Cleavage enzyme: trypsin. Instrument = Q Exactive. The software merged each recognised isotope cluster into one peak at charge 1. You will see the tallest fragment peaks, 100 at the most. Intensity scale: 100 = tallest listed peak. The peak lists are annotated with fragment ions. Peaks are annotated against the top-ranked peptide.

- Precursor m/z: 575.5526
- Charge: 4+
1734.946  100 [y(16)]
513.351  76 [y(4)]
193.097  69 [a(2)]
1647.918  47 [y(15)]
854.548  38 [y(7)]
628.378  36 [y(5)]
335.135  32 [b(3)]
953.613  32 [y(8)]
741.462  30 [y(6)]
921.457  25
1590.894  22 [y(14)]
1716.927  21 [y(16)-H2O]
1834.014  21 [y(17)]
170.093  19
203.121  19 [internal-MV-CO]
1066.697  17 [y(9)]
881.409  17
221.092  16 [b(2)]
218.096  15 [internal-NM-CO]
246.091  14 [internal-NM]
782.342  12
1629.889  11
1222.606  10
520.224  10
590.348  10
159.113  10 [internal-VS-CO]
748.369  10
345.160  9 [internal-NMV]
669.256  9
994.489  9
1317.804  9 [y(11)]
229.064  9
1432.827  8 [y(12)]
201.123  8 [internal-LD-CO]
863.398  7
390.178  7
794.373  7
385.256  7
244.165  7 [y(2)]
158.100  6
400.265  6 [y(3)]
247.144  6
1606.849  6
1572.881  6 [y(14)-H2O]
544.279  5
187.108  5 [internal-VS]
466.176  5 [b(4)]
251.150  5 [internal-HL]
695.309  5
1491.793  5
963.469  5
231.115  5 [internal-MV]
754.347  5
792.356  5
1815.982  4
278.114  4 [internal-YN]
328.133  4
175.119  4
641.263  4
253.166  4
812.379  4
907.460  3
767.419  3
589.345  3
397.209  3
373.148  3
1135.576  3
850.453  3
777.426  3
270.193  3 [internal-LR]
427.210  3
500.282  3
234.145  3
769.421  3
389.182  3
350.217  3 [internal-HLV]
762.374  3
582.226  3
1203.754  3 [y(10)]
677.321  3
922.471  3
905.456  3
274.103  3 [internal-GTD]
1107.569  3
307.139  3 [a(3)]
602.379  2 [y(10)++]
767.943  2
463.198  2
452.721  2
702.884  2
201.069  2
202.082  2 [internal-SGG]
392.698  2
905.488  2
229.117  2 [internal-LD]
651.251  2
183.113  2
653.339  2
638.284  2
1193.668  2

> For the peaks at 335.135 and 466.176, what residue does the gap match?
Difference 131.041, in line with methionine (M) (residue mass 131.040).

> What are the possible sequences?
GYNMVSGGTDNHLVLLDLRPK
ID confidence: almost certain, 99%